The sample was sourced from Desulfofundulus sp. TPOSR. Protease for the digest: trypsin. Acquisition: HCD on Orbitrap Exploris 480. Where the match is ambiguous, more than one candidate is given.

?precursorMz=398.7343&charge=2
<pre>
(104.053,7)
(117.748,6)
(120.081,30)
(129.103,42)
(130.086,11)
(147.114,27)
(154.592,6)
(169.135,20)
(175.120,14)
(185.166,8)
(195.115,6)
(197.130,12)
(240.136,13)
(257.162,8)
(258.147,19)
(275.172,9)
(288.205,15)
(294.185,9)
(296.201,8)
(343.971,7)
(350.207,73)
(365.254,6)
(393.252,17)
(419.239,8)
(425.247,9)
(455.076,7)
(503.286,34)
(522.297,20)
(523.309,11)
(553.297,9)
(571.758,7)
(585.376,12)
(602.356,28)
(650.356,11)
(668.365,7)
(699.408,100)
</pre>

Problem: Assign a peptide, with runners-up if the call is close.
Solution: PPVVEQK
Assignment confidence: very strong

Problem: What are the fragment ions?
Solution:
y(1)-H2O	129.103
y(1)-NH3	130.086
y(1)	147.114
internal PV-CO	169.135
b(2)	195.115
internal PV	197.130
y(2)-H2O	257.162
y(2)-NH3	258.147
y(2)	275.172
b(3)	294.185
internal PVV	296.201
y(6)²⁺	350.207
b(4)	393.252
y(4)	503.286
b(5)	522.297
y(5)	602.356
b(6)	650.356
y(6)	699.408

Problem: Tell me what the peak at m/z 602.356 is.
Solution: m/z 602.356 is labelled y(5), which refers to the last 5 residues (VVEQK), charge 1+.

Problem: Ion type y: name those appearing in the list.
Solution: y1, y2, y4, y5 and y6.

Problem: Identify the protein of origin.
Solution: Phosphopantetheine adenylyltransferase (coaD, A0A1M6KGP6, Desulfofundulus thermosubterraneus), residues 146 to 152.

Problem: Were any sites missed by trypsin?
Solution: None present.